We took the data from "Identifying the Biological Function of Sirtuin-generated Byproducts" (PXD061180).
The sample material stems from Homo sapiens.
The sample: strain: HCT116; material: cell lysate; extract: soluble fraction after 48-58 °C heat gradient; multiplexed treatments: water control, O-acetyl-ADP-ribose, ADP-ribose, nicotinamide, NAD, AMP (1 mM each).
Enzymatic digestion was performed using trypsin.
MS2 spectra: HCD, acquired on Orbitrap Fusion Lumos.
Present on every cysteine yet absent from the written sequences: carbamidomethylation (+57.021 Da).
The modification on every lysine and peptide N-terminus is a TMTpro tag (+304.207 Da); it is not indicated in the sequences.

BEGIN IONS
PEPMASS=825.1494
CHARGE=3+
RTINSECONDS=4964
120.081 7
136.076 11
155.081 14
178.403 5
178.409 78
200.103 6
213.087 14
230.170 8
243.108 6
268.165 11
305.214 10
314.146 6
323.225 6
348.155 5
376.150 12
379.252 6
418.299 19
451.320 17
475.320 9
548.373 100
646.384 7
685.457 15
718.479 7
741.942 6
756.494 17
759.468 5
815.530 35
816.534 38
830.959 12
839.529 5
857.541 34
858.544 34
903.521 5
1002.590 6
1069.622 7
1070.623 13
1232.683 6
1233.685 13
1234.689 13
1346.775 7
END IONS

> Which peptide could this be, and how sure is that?
IGPIATPDYIQNAPGLPK [99%]

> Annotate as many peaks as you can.
136.076: Imm-Y, 155.081: internal GP, 213.087: internal PD, 243.108: internal QN, 268.165: internal GPI, 305.214: whole tag, 314.146: internal QNA, 376.150: internal PDY, 418.299: b1, 451.320: y1, 475.320: b2, 548.373: y2, 685.457: b4, 718.479: y4, 756.494: b5, 815.530: y5, 839.529: b6-H2O, 857.541: b6, 858.544: b6 isotope, 1069.622: b8, 1232.683: b9

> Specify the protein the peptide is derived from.
Acetyl-coenzyme A synthetase, cytoplasmic (ACSS2, Q9NR19), residues 639 to 656.